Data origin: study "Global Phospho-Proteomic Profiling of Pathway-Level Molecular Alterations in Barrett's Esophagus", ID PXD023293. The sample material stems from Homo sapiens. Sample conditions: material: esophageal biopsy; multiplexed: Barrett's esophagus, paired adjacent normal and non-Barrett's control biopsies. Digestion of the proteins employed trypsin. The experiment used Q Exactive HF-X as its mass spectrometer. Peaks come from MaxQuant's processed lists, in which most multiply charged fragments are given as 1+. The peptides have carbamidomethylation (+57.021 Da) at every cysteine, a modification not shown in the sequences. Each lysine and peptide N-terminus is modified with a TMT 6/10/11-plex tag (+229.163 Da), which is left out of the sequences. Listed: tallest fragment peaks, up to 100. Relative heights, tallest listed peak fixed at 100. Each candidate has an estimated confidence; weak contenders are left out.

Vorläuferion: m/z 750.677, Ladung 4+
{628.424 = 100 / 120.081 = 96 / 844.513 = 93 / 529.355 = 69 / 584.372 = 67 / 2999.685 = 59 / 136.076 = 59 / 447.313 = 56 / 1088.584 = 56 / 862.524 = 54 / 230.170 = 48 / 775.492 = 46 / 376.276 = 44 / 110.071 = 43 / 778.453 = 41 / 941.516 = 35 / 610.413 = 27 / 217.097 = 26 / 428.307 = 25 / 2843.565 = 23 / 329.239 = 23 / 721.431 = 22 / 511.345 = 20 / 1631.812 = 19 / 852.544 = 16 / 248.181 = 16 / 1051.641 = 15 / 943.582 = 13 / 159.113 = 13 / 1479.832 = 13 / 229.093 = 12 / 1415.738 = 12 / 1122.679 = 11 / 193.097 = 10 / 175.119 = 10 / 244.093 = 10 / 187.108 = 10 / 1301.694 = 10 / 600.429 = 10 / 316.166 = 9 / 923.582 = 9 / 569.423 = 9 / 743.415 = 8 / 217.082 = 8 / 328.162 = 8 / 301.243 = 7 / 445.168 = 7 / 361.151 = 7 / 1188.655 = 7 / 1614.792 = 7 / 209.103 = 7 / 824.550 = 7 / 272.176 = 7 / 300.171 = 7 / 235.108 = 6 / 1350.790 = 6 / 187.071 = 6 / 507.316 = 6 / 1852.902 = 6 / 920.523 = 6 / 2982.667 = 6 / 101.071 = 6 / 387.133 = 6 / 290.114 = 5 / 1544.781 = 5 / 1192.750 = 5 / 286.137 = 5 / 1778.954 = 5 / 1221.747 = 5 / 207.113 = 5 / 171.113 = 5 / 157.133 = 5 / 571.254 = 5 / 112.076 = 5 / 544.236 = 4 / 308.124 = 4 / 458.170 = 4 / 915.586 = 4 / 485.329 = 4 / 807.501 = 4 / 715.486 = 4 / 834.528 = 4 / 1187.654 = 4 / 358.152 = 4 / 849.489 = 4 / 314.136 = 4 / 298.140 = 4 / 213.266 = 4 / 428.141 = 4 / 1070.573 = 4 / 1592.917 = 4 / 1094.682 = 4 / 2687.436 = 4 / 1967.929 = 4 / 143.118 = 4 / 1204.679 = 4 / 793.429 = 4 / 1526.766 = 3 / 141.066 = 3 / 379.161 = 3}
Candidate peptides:
1. QKHAQAVEELTEQLEQFKR	0.99
Modifications: only the fixed ones
Formula: C124[13C]12H222N33[15N]3O39
Bonds covered: 11 of 18
Protein match: Myosin-11 (MYH11, P35749)
Precursor neutral mass: 2998.679 Da
Fragment annotation: imm Q (101.071) | imm H (110.071) | imm F (120.081) | y1+ (175.119) | tag ion (230.170) | b2+ (715.486) | y4+ (807.501) | a3+ (824.550) | b3-H2O+ (834.528) | b3+ (852.544) | b4+ (923.582) | b5+ (1051.641) | b15-NH3++ (1088.584) | a6+ (1094.682) | b6+ (1122.679) | b7+ (1221.747) | b8+ (1350.790) | b9+ (1479.832) | b10+ (1592.917) | y12+ (1778.954) | precursor+ (2999.685)